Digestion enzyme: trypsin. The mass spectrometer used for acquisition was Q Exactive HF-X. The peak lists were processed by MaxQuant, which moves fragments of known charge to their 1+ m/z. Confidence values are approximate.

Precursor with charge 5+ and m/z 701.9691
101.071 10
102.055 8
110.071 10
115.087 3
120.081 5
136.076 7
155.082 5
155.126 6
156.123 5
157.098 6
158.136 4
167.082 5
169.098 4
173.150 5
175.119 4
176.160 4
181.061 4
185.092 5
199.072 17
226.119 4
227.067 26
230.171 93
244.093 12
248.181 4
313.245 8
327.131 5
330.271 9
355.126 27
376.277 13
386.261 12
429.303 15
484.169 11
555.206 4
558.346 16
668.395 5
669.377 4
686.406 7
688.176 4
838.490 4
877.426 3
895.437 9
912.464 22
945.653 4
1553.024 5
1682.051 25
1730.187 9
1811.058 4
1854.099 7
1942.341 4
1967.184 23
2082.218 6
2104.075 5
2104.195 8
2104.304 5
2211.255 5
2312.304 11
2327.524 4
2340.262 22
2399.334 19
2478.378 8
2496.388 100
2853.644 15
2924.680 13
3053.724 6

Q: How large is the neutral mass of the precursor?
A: 3504.809 Da, where the mass equals 5 times (m/z − 1.00728).

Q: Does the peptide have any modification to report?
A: Yes. Modification entry: acetylation on the N-terminus, phosphorylation on S1, a TMT 6/10/11-plex tag on K6, a TMT 6/10/11-plex tag on K15, a TMT 6/10/11-plex tag on K16 and a TMT 6/10/11-plex tag on K22.

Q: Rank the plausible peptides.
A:
- [Acetyl]-S[Phospho]DQEAK[TMT6plex]PSTEDLGDK[TMT6plex]K[TMT6plex]EGEYIK[TMT6plex] (prob. 99%)

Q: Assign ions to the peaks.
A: immonium Q at 101.071, immonium E at 102.055, immonium Y at 136.076, PS-CO internal at 157.098, PS-H2O internal at 167.082, PS internal at 185.092, b2-H3PO4 at 227.067, cleaved tag at 230.171, DQ internal at 244.093, b3-H3PO4 at 355.126, y1 at 376.277, AK[TMT6plex] internal at 429.303, b4-H3PO4 at 484.169, b5-H3PO4 at 555.206, EAK[TMT6plex] internal at 558.346, QEAK[TMT6plex] internal at 686.406, y5 at 838.490, b6-H3PO4 at 912.464, y8 at 1682.051, y10 at 1854.099, y11 at 1967.184, y12 at 2082.218, y13 at 2211.255, y14 at 2312.304, y15 at 2399.334, y16-H2O at 2478.378, y16 at 2496.388, y17 at 2853.644, y18 at 2924.680, y19 at 3053.724